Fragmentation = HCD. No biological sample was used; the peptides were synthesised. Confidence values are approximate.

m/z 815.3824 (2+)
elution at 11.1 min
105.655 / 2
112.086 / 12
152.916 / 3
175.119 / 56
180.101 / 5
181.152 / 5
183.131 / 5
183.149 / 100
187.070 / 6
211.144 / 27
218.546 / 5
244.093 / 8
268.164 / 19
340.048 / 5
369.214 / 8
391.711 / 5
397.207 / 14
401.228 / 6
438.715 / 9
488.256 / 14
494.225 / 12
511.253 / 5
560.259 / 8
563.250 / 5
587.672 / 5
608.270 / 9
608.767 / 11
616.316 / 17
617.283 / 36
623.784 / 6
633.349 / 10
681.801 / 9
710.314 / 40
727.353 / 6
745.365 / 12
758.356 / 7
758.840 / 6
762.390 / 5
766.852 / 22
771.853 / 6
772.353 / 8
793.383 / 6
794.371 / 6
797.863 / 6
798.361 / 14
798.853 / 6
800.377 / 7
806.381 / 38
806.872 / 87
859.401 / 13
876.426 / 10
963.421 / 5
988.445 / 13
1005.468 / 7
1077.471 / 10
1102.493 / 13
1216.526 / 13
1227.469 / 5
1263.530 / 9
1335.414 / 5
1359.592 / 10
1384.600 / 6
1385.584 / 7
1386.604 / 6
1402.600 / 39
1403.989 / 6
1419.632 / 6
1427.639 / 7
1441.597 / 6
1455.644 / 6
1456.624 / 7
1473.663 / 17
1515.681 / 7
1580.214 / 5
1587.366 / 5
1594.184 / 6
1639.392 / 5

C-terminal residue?
R, that is, arginine.

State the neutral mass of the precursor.
M = (m/z − 1.00728) × 2 = 1628.750 Da.

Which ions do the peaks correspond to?
175.119 y1 +R; 633.349 y5; 762.390 y6 +E; 876.426 y7 +N; 438.715 y7++; 1005.468 y8 +E; 560.259 y9++ +N; 617.283 y10++ +N; 681.801 y11++ +E; 1419.632 y12 +G; 710.314 y12++; 766.852 y13++ +I; 211.144 b2 +PI; 268.164 b3 +G; 397.207 b4 +E; 511.253 b5 +N; 1455.644 b13; 401.228 y3-NH3; 488.256 y4-NH3; 616.316 y5-NH3; 745.365 y6-NH3; 859.401 y7-NH3; 988.445 y8-NH3; 1102.493 y9-NH3; 1216.526 y10-NH3; 608.767 y10-NH3++; 1402.600 y12-NH3; 1515.681 y13-NH3; 494.225 b5-NH3; 608.270 b6-NH3; 183.149 a2; 369.214 a4; 806.381 parent-H2O++; 806.872 parent-NH3++; 187.070 internal-GE; 244.093 internal-EN; 112.086 immonium R-NH3

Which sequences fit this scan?
PIGENNENEQSSRR, probability 99%